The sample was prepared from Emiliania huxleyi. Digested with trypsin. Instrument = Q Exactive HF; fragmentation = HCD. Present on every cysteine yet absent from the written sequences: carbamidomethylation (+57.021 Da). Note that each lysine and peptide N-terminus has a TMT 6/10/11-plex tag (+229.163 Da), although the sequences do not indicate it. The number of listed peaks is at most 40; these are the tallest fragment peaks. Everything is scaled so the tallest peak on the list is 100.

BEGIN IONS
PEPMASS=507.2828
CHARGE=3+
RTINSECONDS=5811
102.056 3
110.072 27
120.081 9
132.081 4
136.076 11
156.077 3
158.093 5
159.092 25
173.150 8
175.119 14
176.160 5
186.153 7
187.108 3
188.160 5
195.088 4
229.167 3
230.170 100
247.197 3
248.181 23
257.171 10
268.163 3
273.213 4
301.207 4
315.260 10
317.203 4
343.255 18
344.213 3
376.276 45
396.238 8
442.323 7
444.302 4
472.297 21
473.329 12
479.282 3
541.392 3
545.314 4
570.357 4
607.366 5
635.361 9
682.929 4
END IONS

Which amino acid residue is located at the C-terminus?
Lysine (K)

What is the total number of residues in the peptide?
8 residues long.

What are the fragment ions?
376.276 = y1, 257.171 = y2^2+, 570.357 = y3, 343.255 = b1, 472.297 = b2, 635.361 = b3, 315.260 = a1, 444.302 = a2, 607.366 = a3, 195.088 = internal GH, 102.056 = immonium E, 110.072 = immonium H, 136.076 = immonium Y, 159.092 = immonium W, 230.170 = cleaved tag

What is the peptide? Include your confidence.
IEYWEGHK (0.99)

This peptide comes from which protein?
DNA-directed RNA polymerase subunit beta'' (rpoC2, Q4G3A5), residues 359 to 366.